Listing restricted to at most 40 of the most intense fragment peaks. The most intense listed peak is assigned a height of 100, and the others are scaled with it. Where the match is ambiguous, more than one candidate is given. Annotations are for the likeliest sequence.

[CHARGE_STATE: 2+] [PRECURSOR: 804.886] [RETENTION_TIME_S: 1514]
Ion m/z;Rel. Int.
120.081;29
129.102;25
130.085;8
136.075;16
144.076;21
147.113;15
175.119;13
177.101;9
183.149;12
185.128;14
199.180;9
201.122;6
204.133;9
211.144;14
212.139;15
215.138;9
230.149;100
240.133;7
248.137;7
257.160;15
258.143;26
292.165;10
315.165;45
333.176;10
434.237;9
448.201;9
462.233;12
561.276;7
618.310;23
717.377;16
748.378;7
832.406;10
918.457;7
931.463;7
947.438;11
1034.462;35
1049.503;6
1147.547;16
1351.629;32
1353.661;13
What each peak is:
147.113,y1
333.176,y3
448.201,y4
618.310,y6
717.377,y7
832.406,y8
947.438,y9
1034.462,y10
1147.547,y11
1351.629,y13
258.143,b2
315.165,b3
462.233,b4
129.102,y1-H2O
130.085,y1-NH3
240.133,b2-H2O
230.149,a2
434.237,a4
201.122,IS internal
120.081,F immonium
What it could be:
* [+57.0215]-SIGFISDDVGLDADK - fair
Measured neutral mass: 1607.757 Da

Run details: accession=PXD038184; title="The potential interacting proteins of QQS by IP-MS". Organism(s): Arabidopsis thaliana. Sample details: material: anthers; time: flower stage 12-15; extract: immunoprecipitate. Peptides were generated by digestion with trypsin. Mass spectrometer LTQ, fragmentation HCD.